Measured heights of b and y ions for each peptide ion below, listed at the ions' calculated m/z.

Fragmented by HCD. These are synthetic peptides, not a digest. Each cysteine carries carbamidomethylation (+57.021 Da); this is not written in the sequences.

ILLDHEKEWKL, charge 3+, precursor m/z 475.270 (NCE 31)
mz 132.10 intensity 466 [y1]
mz 227.18 intensity 481 [b2]
mz 260.20 intensity 662 [y2]
mz 446.28 intensity 294 [y3]
mz 485.26 intensity 402 [y7(2+)]
mz 542.77 intensity 499 [y8(2+)]
mz 599.32 intensity 891 [y9(2+)]
mz 655.86 intensity 999 [y10(2+)]

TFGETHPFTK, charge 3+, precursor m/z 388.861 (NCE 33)
mz 147.11 intensity 215 [y1]
mz 246.64 intensity 63 [y4(2+)]
mz 248.16 intensity 405 [y2]
mz 249.12 intensity 98 [b2]
mz 306.14 intensity 5 [b3]
mz 315.17 intensity 68 [y5(2+)]
mz 365.70 intensity 105 [y6(2+)]
mz 395.23 intensity 183 [y3]
mz 430.22 intensity 14 [y7(2+)]
mz 435.19 intensity 13 [b4]
mz 458.73 intensity 175 [y8(2+)]
mz 492.28 intensity 999 [y4]
mz 532.26 intensity 24 [y9(2+)]
mz 629.34 intensity 76 [y5]
mz 730.39 intensity 129 [y6]
mz 770.35 intensity 31 [b7]
mz 859.43 intensity 26 [y7]
mz 916.45 intensity 88 [y8]

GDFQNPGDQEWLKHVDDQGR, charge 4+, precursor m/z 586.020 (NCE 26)
mz 173.06 intensity 59 [b2]
mz 175.12 intensity 6 [y1]
mz 276.13 intensity 148 [y7(3+)]
mz 320.12 intensity 53 [b3]
mz 345.16 intensity 15 [y6(2+)]
mz 360.20 intensity 47 [y3]
mz 413.69 intensity 63 [y7(2+)]
mz 448.18 intensity 25 [b4]
mz 475.23 intensity 32 [y4]
mz 477.74 intensity 27 [y8(2+)]
mz 504.25 intensity 23 [y12(3+)]
mz 534.28 intensity 22 [y9(2+)]
mz 542.59 intensity 14 [y13(3+)]
mz 561.60 intensity 47 [y14(3+)]
mz 562.23 intensity 41 [b5]
mz 590.25 intensity 63 [y5]
mz 593.95 intensity 999 [y15(3+)]
mz 627.32 intensity 77 [y10(2+)]
mz 631.97 intensity 468 [y16(3+)]
mz 659.28 intensity 6 [b6]
mz 674.65 intensity 70 [y17(3+)]
mz 689.32 intensity 36 [y6]
mz 691.84 intensity 37 [y11(2+)]
mz 723.68 intensity 72 [y18(3+)]
mz 755.87 intensity 39 [y12(2+)]
mz 813.39 intensity 39 [y13(2+)]
mz 826.38 intensity 47 [y7]
mz 841.90 intensity 62 [y14(2+)]
mz 890.42 intensity 159 [y15(2+)]
mz 947.45 intensity 57 [y16(2+)]
mz 954.48 intensity 18 [y8]